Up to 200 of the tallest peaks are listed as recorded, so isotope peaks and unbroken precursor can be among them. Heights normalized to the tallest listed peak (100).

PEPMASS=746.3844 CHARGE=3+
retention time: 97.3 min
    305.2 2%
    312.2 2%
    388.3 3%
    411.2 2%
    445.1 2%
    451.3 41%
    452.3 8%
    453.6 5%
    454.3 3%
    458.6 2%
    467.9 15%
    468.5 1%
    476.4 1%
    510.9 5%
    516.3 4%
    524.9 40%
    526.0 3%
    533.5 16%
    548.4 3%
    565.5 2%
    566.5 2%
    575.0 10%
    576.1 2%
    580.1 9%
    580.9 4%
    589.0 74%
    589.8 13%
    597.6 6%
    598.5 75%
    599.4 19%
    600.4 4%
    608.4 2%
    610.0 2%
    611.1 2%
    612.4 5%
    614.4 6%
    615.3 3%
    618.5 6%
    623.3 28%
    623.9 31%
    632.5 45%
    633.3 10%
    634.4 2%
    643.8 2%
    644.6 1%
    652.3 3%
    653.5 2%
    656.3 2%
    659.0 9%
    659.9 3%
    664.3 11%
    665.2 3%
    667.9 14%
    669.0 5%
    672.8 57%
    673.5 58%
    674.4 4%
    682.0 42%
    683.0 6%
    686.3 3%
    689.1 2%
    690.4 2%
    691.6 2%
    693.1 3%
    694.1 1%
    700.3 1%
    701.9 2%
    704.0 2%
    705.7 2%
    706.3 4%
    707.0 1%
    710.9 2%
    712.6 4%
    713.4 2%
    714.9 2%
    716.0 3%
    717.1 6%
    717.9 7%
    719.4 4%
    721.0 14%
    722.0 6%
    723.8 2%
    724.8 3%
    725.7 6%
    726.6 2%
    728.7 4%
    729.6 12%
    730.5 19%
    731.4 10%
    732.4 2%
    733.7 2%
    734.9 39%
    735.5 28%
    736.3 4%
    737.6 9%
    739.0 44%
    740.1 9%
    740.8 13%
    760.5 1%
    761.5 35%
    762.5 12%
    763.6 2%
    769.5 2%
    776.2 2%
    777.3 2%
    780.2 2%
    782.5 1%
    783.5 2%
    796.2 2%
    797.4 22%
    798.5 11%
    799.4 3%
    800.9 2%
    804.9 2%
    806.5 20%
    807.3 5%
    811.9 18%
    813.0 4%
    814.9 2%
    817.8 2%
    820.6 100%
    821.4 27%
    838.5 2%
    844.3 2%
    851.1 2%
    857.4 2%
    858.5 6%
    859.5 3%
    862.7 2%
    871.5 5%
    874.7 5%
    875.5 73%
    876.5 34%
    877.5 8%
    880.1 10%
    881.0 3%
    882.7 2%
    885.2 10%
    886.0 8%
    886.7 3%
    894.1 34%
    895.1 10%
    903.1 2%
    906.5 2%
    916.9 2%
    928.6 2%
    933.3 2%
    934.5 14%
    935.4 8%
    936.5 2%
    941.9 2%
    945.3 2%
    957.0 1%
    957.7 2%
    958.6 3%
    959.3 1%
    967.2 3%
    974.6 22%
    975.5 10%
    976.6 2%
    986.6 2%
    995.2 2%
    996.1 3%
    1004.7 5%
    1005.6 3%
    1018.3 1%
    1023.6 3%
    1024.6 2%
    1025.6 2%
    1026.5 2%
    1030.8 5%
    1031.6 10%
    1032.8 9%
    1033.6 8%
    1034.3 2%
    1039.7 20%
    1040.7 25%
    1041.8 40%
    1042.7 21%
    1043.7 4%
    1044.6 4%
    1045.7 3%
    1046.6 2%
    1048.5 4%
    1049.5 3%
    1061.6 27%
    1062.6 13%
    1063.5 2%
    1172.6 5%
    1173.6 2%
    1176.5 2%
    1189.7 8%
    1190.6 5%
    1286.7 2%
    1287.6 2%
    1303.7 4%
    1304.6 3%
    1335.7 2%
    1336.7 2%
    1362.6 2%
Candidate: (tmtpro)-FC(cam)GQHNQSVNYFK(tmtpro)
P(correct): 99%
Modifications: a TMTpro tag on the N-terminus, carbamidomethylation on C2 and a TMTpro tag on K13 | Elemental formula: C88[13C]14H151N23[15N]4O27S | Calculated monoisotopic mass: 2236.1345 Da | Backbone bonds with an ion: 10 of 12 | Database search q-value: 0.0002 | Observed mass: 2236.131 Da
Marked peaks:
| m/z | ion |
|---|---|
| 451.3 | y1 |
| 598.5 | y2 |
| 761.5 | y3 |
| 875.5 | y4 |
| 974.6 | y5 |
| 1061.6 | y6 |
| 1189.7 | y7 |
| 1303.7 | y8 |
| 721.0 | y9^2 |
| 612.4 | b2 |
| 797.4 | b4 |
| 934.5 | b5 |
| 467.9 | b5^2 |
| 1048.5 | b6 |
| 524.9 | b6^2 |
| 589.0 | b7^2 |
| 632.5 | b8^2 |
| 682.0 | b9^2 |
| 739.0 | b10^2 |
| 820.6 | b11^2 |
| 894.1 | b12^2 |
| 672.8 | b9-18^2 |
| 885.2 | b12-18^2 or y12-17^2 |
| 740.8 | prec-18^3 |
| 599.4 | y2 M+1 |
| 762.5 | y3 M+1 |
| 798.5 | b4 M+1 |
| 876.5 | y4 M+1 |
| 935.4 | b5 M+1 |
| 975.5 | y5 M+1 |
| 1049.5 | b6 M+1 |
| 1062.6 | y6 M+1 |
| 1190.6 | y7 M+1 |
| 1304.6 | y8 M+1 |

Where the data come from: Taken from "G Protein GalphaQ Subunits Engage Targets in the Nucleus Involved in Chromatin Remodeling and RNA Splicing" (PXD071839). The sample derives from Homo sapiens. The sample: strain: HEK293A; material: cells; extract: streptavidin pulldown of biotinylated proteins; multiplexed conditions: Galphaq(Q209L)-TurboID, Galphaq(wild type)-TurboID, TurboID-CaaX control. The protein sample was treated with trypsin for digestion. Recorded with CID fragmentation (instrument: Orbitrap Fusion). Expect fragment mass errors of up to 0.5 m/z.